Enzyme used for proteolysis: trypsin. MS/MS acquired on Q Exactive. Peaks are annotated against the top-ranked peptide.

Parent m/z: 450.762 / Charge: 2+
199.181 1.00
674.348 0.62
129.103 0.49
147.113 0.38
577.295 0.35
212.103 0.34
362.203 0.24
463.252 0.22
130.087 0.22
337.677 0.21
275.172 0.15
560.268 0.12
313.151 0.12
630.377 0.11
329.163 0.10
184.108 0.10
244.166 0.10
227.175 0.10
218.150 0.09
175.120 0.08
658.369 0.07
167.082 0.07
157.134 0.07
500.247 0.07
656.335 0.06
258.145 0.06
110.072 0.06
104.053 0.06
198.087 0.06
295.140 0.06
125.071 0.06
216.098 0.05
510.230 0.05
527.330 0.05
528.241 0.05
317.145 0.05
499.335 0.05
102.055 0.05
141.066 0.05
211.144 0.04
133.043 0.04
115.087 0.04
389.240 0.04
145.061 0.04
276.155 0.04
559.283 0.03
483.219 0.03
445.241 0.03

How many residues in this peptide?
A total of 9 residues.

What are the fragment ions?
147.113: y1; 218.150: y2; 275.172: y3; 362.203: y4; 463.252: y5; 577.295: y6; 674.348: y7; 337.677: y7++; 227.175: b2; 129.103: y1-H2O; 130.087: y1-NH3; 258.145: y3-NH3; 445.241: y5-H2O; 559.283: y6-H2O; 560.268: y6-NH3; 656.335: y7-H2O; 329.163: y7-NH3++; 199.181: a2; 145.061: SG internal; 184.108: PN-CO internal; 198.087: NT-H2O internal; 211.144: LP internal; 212.103: PN internal; 216.098: NT internal; 295.140: PNT-H2O internal; 313.151: PNT internal; 317.145: TSGA internal; 528.241: PNTSGA internal

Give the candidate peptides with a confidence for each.
LLPNTSGAK, probability 99%